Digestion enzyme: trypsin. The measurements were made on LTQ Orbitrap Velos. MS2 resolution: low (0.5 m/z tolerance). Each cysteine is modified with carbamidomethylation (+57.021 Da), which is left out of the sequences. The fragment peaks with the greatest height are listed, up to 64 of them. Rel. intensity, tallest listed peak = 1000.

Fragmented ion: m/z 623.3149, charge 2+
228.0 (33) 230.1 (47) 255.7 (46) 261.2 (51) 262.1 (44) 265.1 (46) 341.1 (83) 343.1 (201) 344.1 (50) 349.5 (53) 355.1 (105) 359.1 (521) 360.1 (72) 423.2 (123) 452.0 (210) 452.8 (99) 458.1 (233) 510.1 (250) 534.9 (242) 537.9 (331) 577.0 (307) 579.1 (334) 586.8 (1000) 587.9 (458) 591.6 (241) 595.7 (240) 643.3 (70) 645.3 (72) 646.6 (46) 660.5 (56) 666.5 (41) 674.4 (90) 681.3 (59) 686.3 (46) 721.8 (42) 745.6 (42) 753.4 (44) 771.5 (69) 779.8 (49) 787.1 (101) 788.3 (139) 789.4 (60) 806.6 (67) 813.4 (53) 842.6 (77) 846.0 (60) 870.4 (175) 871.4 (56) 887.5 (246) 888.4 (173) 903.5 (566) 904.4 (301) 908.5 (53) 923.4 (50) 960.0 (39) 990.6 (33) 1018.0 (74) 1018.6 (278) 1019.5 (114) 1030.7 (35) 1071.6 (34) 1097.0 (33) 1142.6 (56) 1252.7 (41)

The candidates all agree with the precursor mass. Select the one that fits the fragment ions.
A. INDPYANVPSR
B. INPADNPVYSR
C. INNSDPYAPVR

A, INDPYANVPSR.

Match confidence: 0.99
Labelled peaks: b2 at 228.0; y3-H2O at 341.1; b3 at 343.1; y3 at 359.1; y3 13C at 360.1; b4-NH3 at 423.2; y4 at 458.1; y9++ at 510.1; y6 at 643.3; b6 at 674.4; b7 at 788.3; b8-NH3 at 870.4; b8-NH3 13C at 871.4; b8 at 887.5; b8 13C at 888.4; y8 at 903.5; y8 13C at 904.4; y9 at 1018.6; y9 13C at 1019.5; b10 at 1071.6